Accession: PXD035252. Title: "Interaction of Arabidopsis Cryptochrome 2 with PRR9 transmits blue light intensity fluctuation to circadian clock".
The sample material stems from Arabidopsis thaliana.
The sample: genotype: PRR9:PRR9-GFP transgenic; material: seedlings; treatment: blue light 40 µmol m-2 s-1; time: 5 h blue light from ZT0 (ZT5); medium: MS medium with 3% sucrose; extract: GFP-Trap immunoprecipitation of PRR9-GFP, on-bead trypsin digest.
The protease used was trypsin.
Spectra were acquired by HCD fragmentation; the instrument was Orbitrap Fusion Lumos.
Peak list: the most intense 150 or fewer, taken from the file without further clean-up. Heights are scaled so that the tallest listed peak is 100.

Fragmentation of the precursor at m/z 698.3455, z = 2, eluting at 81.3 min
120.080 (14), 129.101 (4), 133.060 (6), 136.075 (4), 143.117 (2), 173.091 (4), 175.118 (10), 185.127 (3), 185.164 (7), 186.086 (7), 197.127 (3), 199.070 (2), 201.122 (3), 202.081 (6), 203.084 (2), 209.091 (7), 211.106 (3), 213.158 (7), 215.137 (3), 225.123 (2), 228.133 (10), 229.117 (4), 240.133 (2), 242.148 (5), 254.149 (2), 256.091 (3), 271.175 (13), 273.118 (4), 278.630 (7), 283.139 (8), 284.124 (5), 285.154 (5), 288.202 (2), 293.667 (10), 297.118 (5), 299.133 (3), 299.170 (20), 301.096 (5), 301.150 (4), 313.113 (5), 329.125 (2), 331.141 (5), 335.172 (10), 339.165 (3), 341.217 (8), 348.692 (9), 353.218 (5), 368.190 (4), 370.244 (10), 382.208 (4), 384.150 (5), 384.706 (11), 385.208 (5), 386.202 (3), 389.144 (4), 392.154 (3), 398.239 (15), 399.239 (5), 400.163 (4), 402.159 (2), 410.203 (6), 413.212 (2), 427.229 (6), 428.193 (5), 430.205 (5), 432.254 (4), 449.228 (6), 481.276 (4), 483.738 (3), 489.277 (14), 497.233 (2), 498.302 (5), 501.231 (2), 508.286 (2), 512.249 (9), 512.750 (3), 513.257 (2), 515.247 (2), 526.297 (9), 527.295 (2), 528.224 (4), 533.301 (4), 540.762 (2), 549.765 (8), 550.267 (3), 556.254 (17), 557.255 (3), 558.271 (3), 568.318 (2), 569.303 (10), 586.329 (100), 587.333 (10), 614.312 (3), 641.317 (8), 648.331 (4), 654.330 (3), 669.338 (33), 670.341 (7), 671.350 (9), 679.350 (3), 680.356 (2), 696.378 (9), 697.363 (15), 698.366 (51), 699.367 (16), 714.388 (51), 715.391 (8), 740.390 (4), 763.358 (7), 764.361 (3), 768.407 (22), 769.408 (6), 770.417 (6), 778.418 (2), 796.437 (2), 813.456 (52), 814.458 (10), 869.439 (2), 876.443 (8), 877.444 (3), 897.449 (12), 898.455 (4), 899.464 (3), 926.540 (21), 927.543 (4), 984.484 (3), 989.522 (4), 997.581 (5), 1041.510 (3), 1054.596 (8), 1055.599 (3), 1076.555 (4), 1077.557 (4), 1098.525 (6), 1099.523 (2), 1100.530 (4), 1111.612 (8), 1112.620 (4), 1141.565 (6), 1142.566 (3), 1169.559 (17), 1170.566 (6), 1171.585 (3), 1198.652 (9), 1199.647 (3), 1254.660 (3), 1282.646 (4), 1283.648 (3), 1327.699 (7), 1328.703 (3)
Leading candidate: DGFSLIDDTAVSR (confidence 0.90)
Elemental formula: C59H94N16O23; Theoretical neutral mass: 1394.6678 Da; Mass error: +6.2 ppm; Cleavages seen: 8 of 12; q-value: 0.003; Observed mass: 1394.676 Da; Order not shown by the fragments: D1-F3, A10-S12
Assignments:
immonium F: 120.080
y1: 175.118
b4-H2O: 389.144
y8-NH3++: 430.205
y4: 432.254
y5: 533.301
y6: 648.331
y7: 763.358
y7 iso1: 764.361
y8: 876.443
y8 iso1: 877.444
y9: 989.522
y10: 1076.555
y10 iso1: 1077.557